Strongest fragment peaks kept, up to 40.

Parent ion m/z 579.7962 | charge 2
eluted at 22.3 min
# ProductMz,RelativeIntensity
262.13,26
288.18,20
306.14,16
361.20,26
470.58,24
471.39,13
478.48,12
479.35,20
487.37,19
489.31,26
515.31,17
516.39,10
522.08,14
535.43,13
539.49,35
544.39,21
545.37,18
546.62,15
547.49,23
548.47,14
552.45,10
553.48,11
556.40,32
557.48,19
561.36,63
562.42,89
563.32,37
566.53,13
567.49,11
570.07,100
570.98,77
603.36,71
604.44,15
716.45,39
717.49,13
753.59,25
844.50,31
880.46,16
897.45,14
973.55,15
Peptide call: ANEQLNQVSR, probability 0.99
Formula: C46H79N17O18
Mass error: -0.9 ppm
Matched intensity: 34%
Bonds covered: 8 of 9
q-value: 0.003
Annotated peaks: 603.36 y_5 | 716.45 y_6 | 556.40 b_5 | 844.50 y_7 | 489.31 y_4 | 262.13 y_2 | 361.20 y_3 | 544.39 y_9²⁺ | 487.37 y_8²⁺ | 880.46 b_8-NH3 | 973.55 y_8 | 604.44 y_5+i | 897.45 b_8 | 717.49 y_6+i

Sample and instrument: The peptides result from digestion with trypsin. Fragmentation: CID; instrument: LTQ Orbitrap Velos. MS2 resolution: low (0.5 m/z tolerance).